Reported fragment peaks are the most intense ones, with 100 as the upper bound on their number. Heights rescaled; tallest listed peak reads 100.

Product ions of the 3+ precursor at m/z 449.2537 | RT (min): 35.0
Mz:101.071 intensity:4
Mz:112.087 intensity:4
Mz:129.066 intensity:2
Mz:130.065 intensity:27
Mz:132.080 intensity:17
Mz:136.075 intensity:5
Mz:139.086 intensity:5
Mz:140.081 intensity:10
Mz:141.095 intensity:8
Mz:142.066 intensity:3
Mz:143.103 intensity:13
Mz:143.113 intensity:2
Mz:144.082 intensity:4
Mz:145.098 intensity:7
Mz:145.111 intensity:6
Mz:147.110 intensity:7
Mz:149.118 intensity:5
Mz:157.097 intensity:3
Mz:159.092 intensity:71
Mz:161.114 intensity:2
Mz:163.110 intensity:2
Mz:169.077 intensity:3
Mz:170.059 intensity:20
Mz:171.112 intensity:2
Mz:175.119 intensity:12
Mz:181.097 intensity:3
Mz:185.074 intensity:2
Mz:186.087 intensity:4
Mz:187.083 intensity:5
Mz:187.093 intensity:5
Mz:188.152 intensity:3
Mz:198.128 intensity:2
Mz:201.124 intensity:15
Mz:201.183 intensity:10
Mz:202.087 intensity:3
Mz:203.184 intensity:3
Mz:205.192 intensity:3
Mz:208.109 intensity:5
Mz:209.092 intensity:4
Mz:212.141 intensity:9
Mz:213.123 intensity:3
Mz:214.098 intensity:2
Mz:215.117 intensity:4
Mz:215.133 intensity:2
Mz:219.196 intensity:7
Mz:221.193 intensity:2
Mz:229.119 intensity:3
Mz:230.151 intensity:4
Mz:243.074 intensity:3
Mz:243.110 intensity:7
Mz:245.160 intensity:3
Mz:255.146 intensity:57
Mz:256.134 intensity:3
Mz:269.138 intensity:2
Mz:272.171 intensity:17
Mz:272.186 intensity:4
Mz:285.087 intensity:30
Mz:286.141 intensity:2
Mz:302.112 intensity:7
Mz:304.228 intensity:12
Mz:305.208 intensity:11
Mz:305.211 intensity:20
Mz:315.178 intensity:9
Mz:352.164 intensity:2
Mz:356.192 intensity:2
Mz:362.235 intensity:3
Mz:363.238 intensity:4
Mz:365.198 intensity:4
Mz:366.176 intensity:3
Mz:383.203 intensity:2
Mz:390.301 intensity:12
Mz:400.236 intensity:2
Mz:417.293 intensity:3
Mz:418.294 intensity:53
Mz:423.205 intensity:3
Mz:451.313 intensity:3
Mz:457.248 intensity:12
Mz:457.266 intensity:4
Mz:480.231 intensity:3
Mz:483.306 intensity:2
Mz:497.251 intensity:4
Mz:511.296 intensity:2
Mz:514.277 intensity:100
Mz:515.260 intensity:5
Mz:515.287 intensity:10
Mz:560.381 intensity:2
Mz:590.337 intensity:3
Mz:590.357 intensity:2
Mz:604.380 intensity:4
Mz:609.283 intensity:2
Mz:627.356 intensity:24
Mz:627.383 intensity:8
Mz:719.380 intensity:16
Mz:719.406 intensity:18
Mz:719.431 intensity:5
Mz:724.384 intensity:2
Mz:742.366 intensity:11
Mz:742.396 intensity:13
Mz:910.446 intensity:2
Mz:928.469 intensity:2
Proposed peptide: (itraq8)-LWDIGGQPR
Posterior probability: 50%
Also possible: (itraq8)-IWDIGGQPR [50%]
Neutral mass: 1344.739 Da
Ions assigned (best match):
| m/z | ion |
|---|---|
| 514.277 | y5 |
| 159.092 | W immonium |
| 255.146 | y2-17 |
| 418.294 | b1 |
| 627.356 | y6 |
| 719.406 | b3 |
| 272.171 | y2 |
| 201.124 | int DI-28 |
| 742.396 | y7 |
| 390.301 | a1 |
| 175.119 | y1 |
| 457.248 | y4 |
| 243.110 | int GGQ |
| 186.087 | int GQ |
| 112.087 | R-17 immonium |
| 497.251 | y5-17 |
| 101.071 | Q immonium |
| 604.380 | b2 |
| 229.119 | int DI |
| 171.112 | int IG |
| 383.203 | y3-17 |
| 286.141 | int DIG |
| 356.192 | int IGGQ |
| 928.469 | y8 |
| 400.236 | y3 |
| 724.384 | y7-18 |
| 910.446 | y8-18 |

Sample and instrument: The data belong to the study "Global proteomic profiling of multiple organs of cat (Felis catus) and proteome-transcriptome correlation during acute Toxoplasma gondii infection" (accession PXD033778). The biological source of the sample is Felis catus. Recorded for this sample: time: 7 days post-infection. The protease used was trypsin. Instrument used: TripleTOF 5600.